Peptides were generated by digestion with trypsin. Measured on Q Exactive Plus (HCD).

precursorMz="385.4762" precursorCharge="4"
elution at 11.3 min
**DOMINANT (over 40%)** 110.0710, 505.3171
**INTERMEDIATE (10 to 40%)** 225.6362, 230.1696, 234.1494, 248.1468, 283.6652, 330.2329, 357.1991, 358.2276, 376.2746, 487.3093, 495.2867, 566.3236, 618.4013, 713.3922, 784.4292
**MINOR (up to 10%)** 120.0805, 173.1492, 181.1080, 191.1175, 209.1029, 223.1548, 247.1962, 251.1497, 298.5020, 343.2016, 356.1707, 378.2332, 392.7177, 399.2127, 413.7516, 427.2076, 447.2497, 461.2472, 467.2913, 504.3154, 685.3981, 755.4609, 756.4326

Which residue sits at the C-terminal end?
Lysine, written K.

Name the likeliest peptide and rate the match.
[TMT6plex]-QHAFAHIEK[TMT6plex] - 99%

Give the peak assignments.
y1 (376.2746), y2 (505.3171), y3 (618.4013), y4 (755.4609), y4^2+ (378.2332), y5^2+ (413.7516), b1 (358.2276), b2 (495.2867), b2^2+ (248.1468), b3 (566.3236), b3^2+ (283.6652), b4 (713.3922), b4^2+ (357.1991), b5 (784.4292), b5^2+ (392.7177), b6^2+ (461.2472), y2-18 (487.3093), a1 (330.2329), a2 (467.2913), a4 (685.3981), a5 (756.4326), int(HA-28) (181.1080), int(HA) (209.1029), int(HI-28) (223.1548), int(HI) (251.1497), int(HAF) (356.1707), int(HAFA) (427.2076), H immonium (110.0710), F immonium (120.0805), tag ion (230.1696)

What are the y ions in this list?
y1, y2, y3, y4 and y5.

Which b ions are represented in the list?
b1, b2, b3, b4, b5 and b6.